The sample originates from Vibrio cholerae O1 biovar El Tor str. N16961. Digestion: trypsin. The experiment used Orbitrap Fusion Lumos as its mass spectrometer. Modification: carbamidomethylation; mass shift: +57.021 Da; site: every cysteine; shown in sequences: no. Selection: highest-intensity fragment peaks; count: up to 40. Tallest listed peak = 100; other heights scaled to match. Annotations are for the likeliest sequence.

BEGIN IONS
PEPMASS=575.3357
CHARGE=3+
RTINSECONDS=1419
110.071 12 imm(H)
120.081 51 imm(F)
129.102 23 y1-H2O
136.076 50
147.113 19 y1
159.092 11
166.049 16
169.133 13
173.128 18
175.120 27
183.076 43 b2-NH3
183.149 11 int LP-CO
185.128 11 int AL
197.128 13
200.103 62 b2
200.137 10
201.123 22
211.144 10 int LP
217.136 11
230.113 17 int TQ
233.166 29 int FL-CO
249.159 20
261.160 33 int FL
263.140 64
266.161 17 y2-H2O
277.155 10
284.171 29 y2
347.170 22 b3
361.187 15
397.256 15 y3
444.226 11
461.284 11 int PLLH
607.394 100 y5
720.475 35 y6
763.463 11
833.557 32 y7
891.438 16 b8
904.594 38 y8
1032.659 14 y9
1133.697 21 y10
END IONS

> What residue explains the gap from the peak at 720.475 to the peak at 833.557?
Difference 113.082, in line with leucine or isoleucine (L/I) (residue mass 113.084).

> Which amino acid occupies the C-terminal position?
It is lysine (K).

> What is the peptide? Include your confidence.
#1 AQFLMTQALLPLLHK - 0.99

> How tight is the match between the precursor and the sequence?
Using the theoretical m/z of 575.3358, one obtains an error of -0.1 ppm.